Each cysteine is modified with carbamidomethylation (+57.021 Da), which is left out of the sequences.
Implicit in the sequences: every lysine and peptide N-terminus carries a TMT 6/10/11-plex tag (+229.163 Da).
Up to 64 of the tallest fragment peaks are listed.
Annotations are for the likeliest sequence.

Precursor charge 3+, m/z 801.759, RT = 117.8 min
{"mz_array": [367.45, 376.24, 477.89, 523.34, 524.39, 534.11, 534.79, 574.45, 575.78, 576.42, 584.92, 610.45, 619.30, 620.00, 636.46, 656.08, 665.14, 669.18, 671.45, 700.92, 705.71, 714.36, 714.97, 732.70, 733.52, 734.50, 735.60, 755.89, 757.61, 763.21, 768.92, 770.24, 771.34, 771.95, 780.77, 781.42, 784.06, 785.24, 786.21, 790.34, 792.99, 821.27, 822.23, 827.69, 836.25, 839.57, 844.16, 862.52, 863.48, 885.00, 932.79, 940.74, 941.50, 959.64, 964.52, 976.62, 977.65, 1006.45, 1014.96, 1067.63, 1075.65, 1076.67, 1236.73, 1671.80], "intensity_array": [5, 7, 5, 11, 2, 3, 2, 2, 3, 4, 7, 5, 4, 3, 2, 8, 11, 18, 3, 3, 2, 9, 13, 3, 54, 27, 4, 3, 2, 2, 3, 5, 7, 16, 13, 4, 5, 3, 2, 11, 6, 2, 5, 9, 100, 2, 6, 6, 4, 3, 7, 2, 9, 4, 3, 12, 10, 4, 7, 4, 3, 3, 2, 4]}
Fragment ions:
- 376.24: y1 +K
- 523.34: y2 +F
- 636.46: y3 +I
- 733.52: y4 +P
- 862.52: y5 +E
- 976.62: y6 +N
- 1075.65: y7 +V
- 669.18: y9^2 +TC
- 839.57: b5
- 477.89: b6^2 +D
- 1067.63: b7 +L
- 584.92: b8^2 +T
- 665.14: b9^2 +C
- 714.36: b10^2 +V
- 771.34: b11^2 +N
- 836.25: b12^2 +E
- 575.78: b8-H2O^2
- 656.08: b9-H2O^2
- 524.39: y2 iso1
- 734.50: y4 iso1
- 863.48: y5 iso1
Candidate: ELHETDLTCVNEPIFK (0.99)
Modified residues: only the fixed ones
Elemental formula: C101[13C]8H173N23[15N]2O33S
Calculated monoisotopic mass: 2402.2557 Da
Explained intensity: 59%
Bonds covered: 11 of 15
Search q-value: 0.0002
Source protein: Breast cancer type 2 susceptibility protein (BRCA2, P51587)
Species: Homo sapiens
Stretches of unproven order: E1-T5

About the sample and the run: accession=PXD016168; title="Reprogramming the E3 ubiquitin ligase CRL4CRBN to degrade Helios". organism=Homo sapiens. Experimental condition: run type: fraction series; strain: Jurkat; material: cells; health: T-cell acute lymphoblastic leukemia cell line; time: 4 hours; tmt channels: vehicle (DMSO) x3, ALV1 1 µM, ALV2 1 µM; fraction: 9. Digestion: trypsin. Acquisition details: instrument Orbitrap Fusion Lumos, fragmentation CID. Fragment masses are of low resolution, good to about 0.5 m/z.